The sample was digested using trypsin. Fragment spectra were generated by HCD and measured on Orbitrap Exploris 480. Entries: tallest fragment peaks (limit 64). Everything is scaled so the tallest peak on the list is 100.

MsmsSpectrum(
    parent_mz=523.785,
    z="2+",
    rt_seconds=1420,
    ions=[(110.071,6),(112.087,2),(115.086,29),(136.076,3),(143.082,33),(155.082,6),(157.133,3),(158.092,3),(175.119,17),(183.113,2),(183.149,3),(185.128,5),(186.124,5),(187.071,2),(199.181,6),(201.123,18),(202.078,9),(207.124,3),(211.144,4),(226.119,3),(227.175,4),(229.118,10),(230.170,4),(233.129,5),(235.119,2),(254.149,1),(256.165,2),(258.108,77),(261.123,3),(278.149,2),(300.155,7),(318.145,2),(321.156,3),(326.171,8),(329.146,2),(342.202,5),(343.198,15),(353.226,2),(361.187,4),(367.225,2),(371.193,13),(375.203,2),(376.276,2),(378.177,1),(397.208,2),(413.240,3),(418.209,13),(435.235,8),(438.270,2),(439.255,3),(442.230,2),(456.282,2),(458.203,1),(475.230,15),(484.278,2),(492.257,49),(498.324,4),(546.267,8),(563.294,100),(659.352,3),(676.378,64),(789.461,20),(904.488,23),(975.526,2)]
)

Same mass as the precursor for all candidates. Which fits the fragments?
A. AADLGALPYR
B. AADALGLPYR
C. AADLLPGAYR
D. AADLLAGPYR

AADLLAGPYR (D). b and y ions matched to peaks: 9 for A, 9 for B, 10 for C and 12 for D.

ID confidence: confident, 99%
Assigned peaks: 112.087: imm. R-NH3 | 115.086: a2 | 136.076: imm. Y | 143.082: b2 | 155.082: internal GP | 157.133: internal LA-CO | 158.092: y1-NH3 | 175.119: y1 | 185.128: internal LA | 187.071: internal AD | 199.181: internal LL-CO | 201.123: internal DL-CO | 226.119: internal AGP | 227.175: internal LL | 229.118: internal DL | 233.129: internal PY-CO | 258.108: b3 | 261.123: internal PY | 300.155: internal ADL | 318.145: internal GPY | 321.156: y2-NH3 | 342.202: internal DLL | 343.198: a4 | 371.193: b4 | 413.240: internal ADLL | 418.209: y3-NH3 | 435.235: y3 | 456.282: a5 | 475.230: y4-NH3 | 484.278: b5 | 492.257: y4 | 546.267: y5-NH3 | 563.294: y5 | 659.352: y6-NH3 | 676.378: y6 | 789.461: y7 | 904.488: y8 | 975.526: y9